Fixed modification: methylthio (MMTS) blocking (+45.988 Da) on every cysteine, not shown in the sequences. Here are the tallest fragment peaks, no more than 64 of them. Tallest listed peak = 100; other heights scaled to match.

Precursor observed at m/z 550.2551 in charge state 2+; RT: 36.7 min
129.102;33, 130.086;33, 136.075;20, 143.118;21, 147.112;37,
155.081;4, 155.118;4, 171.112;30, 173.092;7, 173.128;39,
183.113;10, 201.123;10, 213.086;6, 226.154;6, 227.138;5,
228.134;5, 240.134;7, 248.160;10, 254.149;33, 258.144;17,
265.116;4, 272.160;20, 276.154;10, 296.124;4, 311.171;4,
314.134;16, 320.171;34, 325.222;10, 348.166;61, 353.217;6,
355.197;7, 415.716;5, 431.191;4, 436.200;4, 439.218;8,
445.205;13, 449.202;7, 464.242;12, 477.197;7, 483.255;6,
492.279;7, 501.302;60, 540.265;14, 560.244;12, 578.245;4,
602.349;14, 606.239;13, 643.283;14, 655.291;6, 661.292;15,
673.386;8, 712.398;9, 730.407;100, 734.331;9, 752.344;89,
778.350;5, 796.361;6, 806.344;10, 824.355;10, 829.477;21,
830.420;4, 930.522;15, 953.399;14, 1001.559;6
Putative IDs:
1. (pyro)-QVHPDTYEK (99%)
Mods: cyclisation to pyroglutamate on the N-terminus; Chemical formula: C49H70N12O17; Explained intensity: 51%; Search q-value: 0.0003; Protein match: Uncharacterized protein (AXG93_537s1040, A0A176WE81); Protein positions: 216-224; Observed mass: 1098.496 Da; Stretches of unproven order: Q1-V2
Ions assigned: 129.102 -> y1-H2O+, 130.086 -> y1-NH3+, 136.075 -> imm(Y), 147.112 -> y1+, 183.113 -> a2+, 213.086 -> PD internal, 258.144 -> y2-H2O+, 265.116 -> TY internal, 276.154 -> y2+, 296.124 -> PDT-H2O internal, 314.134 -> PDT internal, 320.171 -> a3+, 348.166 -> b3+, 436.200 -> y7-H2O++, 439.218 -> y3+, 445.205 -> y7++, 477.197 -> PDTY internal, 540.265 -> y4+, 560.244 -> b5+, 606.239 -> PDTYE internal, 643.283 -> b6-H2O+, 655.291 -> y5+, 661.292 -> b6+, 734.331 -> y6-H2O+, 752.344 -> y6+, 796.361 -> a7+, 806.344 -> b7-H2O+, 824.355 -> b7+, 953.399 -> b8+
Apparently also in the isolation window: VATVGATPGVTK, 2+, precursor 550.82. Ions: 171.112 -> b2+, 248.160 -> y2+, 272.160 -> b3+, 501.302 -> y5+, 602.349 -> y6+, 673.386 -> y7+, 730.407 -> y8+, 829.477 -> y9+, 930.522 -> y10+, 1001.559 -> y11+

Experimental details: The sample was prepared from Marchantia polymorpha. The sample was digested using trypsin. Spectra were recorded on Orbitrap Exploris 480 using HCD fragmentation.